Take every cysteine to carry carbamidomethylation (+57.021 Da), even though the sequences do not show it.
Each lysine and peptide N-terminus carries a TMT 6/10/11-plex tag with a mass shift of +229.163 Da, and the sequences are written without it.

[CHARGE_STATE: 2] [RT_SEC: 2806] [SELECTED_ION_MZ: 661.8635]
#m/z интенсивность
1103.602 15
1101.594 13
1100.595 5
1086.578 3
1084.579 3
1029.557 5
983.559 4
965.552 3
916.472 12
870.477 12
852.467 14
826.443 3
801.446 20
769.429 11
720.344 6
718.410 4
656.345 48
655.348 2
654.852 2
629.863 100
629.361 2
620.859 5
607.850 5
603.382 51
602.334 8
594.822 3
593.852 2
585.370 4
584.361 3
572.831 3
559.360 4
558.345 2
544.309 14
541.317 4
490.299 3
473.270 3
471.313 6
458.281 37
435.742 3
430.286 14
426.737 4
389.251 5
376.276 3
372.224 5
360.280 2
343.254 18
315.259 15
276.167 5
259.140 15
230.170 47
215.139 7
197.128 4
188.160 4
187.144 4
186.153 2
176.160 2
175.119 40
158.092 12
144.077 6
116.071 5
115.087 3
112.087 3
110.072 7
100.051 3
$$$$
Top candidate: LDM[Oxidation]DLTLTR (confidence 99%)
Mods: oxidation on M3
Monoisotopic mass: 1321.7114 Da
Precursor error: +0.8 ppm
Share of listed intensity explained: 73%
Cleavages seen: 8 of 8
Protein: Reticulon-2 (Rtn2, O70622)
Residues: 344-352
Observed mass: 1321.712 Da
Order not shown by the fragments: none
Peak annotations:
ion	m/z
Imm-R-NH3	112.087
y(1)-NH3	158.092
y(1)	175.119
cleaved tag	230.170
y(2)-NH3	259.140
y(2)	276.167
a(1)	315.259
b(1)	343.254
y(3)-NH3	372.224
y(3)	389.251
a(2)	430.286
b(2)	458.281
y(4)-NH3	473.270
y(4)	490.299
b(3)-CH4SO	541.317
y(5)-H2O	585.370
y(5)	603.382
precursor-CH4SO(2+)	629.863
b(4)-CH4SO	656.345
y(6)	718.410
b(4)	720.344
b(5)-CH4SO	769.429
y(7)-CH4SO	801.446
b(6)-CH4SO	870.477
b(6)-H2O	916.472
b(7)-CH4SO	983.559
b(7)-H2O	1029.557

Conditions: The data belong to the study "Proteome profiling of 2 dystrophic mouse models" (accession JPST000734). The sample originates from Mus musculus. Sample conditions: strain: C57BL/6 background; material: tibialis anterior muscle; health: mixed: healthy and Duchenne muscular dystrophy models; time: 16 weeks of age; multiplexed genotypes: wild type, mdx, mdx52 (3 mice each); fraction: IEF fraction 20. Digestion was done with trypsin. How were the spectra acquired? On Q Exactive, using HCD.